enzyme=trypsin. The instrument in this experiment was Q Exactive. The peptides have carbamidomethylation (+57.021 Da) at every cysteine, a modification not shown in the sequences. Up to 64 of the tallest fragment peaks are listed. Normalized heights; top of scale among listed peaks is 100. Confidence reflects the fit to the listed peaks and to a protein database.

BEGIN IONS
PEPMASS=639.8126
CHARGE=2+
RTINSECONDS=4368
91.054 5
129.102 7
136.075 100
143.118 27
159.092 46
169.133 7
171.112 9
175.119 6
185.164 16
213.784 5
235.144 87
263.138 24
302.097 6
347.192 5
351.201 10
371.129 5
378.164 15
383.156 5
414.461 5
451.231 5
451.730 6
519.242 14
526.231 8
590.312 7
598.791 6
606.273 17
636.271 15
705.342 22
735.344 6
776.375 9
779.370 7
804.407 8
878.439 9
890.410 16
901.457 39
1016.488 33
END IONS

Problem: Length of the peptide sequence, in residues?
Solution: Number of residues: 12.

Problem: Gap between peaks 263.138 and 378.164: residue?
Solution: A residue mass of 115.027, that of aspartate (D), matches the observed gap of 115.026.

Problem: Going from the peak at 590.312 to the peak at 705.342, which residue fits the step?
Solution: The gap amounts to 115.030; the matching residue is aspartate (D) at residue mass 115.027.

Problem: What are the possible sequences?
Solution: YVDPVDGSVAEK (almost certain)

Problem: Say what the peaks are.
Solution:
m/z 136.075: immonium Y
m/z 235.144: a2
m/z 901.457: y9
m/z 1016.488: y10
m/z 143.118: int. VA-CO
m/z 263.138: b2
m/z 705.342: y7
m/z 378.164: b3
m/z 171.112: int. VA
m/z 804.407: y8
m/z 590.312: y6
m/z 129.102: y1-H2O
m/z 451.231: y9²⁺
m/z 347.192: y3

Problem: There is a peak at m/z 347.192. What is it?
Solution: The identity of the m/z 347.192 peak is y3: the last 3 residues (AEK), charge 1+.